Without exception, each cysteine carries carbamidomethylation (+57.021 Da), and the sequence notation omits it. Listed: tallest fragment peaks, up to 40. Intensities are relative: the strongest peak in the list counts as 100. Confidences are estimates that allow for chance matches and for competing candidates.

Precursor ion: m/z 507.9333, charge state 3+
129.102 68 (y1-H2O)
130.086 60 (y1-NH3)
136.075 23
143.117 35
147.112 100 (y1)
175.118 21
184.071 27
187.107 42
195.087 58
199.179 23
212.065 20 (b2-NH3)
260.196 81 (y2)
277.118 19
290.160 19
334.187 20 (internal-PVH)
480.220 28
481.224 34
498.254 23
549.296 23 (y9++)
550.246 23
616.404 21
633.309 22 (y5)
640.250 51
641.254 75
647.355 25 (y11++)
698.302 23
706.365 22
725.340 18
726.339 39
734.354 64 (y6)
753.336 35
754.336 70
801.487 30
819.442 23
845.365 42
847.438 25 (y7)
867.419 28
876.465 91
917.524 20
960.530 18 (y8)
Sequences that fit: {"NNPVHLITEEDLK": "99%"}
PTMs: none
Calculated mass: 1520.7835 Da
Precursor mass error: -3.5 ppm
Share of listed intensity explained: 35%
Precursor neutral mass: 1520.778 Da

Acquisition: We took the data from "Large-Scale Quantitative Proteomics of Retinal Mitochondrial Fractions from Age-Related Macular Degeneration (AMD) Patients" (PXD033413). The sample was sourced from Homo sapiens. Recorded for this sample: material: retinal pigment epithelium, organelle-enriched fraction; clinical group: no AMD (Minnesota Grading System stage 1). Proteolytic enzyme: trypsin. MS used: Orbitrap Fusion Lumos.